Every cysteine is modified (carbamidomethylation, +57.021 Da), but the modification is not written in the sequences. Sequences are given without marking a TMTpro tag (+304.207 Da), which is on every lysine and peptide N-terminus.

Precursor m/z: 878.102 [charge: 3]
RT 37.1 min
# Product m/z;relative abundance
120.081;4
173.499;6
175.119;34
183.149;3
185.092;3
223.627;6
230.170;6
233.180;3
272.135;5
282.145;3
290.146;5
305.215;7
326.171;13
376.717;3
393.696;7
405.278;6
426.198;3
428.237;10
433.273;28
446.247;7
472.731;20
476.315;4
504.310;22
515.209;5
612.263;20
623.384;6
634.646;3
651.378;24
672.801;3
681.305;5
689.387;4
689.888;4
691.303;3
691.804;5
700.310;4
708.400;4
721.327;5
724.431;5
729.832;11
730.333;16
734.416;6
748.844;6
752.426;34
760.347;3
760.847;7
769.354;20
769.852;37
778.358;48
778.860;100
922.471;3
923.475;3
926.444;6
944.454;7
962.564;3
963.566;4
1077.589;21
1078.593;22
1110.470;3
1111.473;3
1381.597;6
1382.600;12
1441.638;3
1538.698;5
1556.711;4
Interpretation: QAFTPIDPPSGSADASPAGDRDR
Assignment confidence: confident, 99%
Elemental formula: C105[13C]7H175N31[15N]2O40
Intensity explained: 67%
Bond coverage: 13 of 22
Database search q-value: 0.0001
Source protein: Hamartin (Tsc1, Q9Z136)
Position in protein: 550-572
Peak assignments: 175.12 [y1], 290.15 [y2], 446.25 [y3], 223.63 [y3(2+)], 393.70 [y7(2+)], 944.45 [y9], 472.73 [y9(2+)], 681.31 [y14(2+)], 729.83 [y15(2+)], 778.36 [y16(2+)], 433.27 [b1], 504.31 [b2], 651.38 [b3], 752.43 [b4], 962.56 [b6], 1077.59 [b7], 272.14 [y2-18], 428.24 [y3-18], 769.35 [y7-17], 926.44 [y9-18], 1441.64 [y15-17], 769.85 [y16-17(2+)], 734.42 [b4-18], 405.28 [a1], 476.32 [a2], 623.38 [a3], 724.43 [a4], 185.09 [internal PS], 282.15 [internal PPS], 326.17 [internal PID], 426.20 [internal PPSGS], 515.21 [internal PSGSAD], 120.08 [F immonium], 305.22 [intact tag], 730.33 [y15(2+) 13C], 963.57 [b6 13C], 1078.59 [b7 13C]

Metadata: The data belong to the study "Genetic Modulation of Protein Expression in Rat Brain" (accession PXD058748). Taxonomy: Rattus norvegicus. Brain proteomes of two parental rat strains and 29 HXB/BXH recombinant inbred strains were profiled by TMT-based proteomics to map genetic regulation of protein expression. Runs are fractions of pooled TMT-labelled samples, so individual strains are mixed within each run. Conditions of this sample: material: whole brain. Digestion: trypsin. Which instrument and fragmentation? Orbitrap Fusion and HCD.